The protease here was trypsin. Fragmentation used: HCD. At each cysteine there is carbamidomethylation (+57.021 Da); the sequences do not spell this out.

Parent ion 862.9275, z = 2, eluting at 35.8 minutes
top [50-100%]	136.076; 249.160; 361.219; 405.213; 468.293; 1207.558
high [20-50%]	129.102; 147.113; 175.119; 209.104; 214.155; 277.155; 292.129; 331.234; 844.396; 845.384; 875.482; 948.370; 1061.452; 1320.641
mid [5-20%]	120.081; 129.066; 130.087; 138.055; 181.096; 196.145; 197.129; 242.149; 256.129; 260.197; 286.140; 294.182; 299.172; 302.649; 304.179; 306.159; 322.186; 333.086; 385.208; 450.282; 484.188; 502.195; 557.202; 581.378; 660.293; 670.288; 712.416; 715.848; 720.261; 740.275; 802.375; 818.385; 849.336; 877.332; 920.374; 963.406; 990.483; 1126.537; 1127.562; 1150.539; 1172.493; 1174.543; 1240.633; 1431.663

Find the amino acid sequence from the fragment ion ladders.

The precursor sits at m/z 862.9275 with charge 2+, so the neutral mass is 1723.840 Da.

With water plus a proton (19.018) as the starting point, the y ladder from the C-terminus reads:
y1 147.113: +128.095 = K
y2 260.197: +113.084 = L/I
y3 331.234: +71.037 = A
y4 468.293: +137.059 = H
y5 581.378: +113.085 = L/I
y6 712.416: +131.038 = M
y7 875.482: +163.066 = Y
y9 1150.539: +275.057 = a gap (could be C(+57.02) + D, in either order)
y10 1207.558: +57.019 = G
y11 1320.641: +113.083 = L/I
Step from the last y ion to MH+: 404.21 = a gap (residues unknown)

The b series is read from the N-terminus and starts from a proton (1.007):
b2 277.155: +276.148 = a gap (could be L/I + Y, in either order)
b3 405.213: +128.058 = Q

Putting the steps together: [276.148]QLG[275.057]YMLHALK. This is not a full sequence. Any L could be I.

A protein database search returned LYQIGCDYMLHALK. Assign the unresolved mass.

276.148 = LY (calculated 276.147)
275.057 = C(cam)D (calculated 275.058)
The whole peptide comes to 1723.843 Da, against 1723.840 measured.

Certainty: 0.99
Ion assignments: y1 147.113, y2 260.197, y3 331.234, y4 468.293, y5 581.378, y6 712.416, y7 875.482, y9 1150.539, y10 1207.558, y11 1320.641, b2 277.155, b3 405.213, y1-H2O 129.102, y1-NH3 130.087, y4-H2O 450.282, y12-H2O++ 715.848, a2 249.160, internal HA 209.104, internal QI-CO 214.155, internal QI 242.149, internal YQ 292.129, internal QIG 299.172, internal LHA 322.186, internal GCD 333.086, Imm-Y 136.076